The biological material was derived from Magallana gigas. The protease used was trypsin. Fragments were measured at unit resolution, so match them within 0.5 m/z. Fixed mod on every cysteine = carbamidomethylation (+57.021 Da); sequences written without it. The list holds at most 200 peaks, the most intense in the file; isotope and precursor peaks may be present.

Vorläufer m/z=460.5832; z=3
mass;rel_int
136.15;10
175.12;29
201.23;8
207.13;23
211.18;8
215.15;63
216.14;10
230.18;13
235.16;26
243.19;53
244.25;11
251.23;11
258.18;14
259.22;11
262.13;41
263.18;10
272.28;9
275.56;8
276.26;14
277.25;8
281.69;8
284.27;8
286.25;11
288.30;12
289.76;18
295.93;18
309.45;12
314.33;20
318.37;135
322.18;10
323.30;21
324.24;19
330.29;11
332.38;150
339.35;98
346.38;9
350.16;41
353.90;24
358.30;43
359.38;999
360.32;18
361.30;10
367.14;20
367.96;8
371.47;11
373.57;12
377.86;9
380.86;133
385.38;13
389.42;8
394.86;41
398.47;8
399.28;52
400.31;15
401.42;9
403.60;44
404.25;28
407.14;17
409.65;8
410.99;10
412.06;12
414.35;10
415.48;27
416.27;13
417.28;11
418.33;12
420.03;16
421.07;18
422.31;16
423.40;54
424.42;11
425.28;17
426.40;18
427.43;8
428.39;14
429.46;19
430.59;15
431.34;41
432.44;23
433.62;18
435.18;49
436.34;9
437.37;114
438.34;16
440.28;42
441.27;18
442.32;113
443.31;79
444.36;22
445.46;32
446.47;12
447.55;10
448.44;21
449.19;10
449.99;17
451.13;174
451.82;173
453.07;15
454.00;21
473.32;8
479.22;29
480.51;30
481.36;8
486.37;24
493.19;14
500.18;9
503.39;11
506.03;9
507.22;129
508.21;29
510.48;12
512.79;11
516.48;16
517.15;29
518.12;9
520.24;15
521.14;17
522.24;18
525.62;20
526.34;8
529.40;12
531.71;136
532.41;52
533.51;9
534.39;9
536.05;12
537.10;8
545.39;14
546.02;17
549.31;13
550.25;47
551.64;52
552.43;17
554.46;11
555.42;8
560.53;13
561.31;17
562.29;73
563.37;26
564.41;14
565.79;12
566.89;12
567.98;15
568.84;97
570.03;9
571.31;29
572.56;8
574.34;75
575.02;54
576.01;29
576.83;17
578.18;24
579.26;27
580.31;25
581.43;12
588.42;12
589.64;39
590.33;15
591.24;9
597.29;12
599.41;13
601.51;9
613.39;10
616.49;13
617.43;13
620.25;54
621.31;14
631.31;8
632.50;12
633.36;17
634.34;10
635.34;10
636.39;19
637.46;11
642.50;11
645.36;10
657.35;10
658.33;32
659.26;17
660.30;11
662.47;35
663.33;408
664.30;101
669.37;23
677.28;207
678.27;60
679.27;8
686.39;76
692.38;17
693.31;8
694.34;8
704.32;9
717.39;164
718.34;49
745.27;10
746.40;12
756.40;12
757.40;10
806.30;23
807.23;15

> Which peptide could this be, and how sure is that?
SDHPLLPISCLK - very strong

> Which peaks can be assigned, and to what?
243.19	y2-NH3
332.38	b6++
359.38	y6++
380.86	b7++
437.37	b8++
507.22	y4
508.21	y4 M+1
550.25	b5
620.25	y5
621.31	y5 M+1
663.33	b6
664.30	b6 M+1
717.39	y6
718.34	y6 M+1

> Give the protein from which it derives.
Actin-modulator (A0A8W8LLG6), residues 360 to 371 (other genes whose proteins hold it: 3).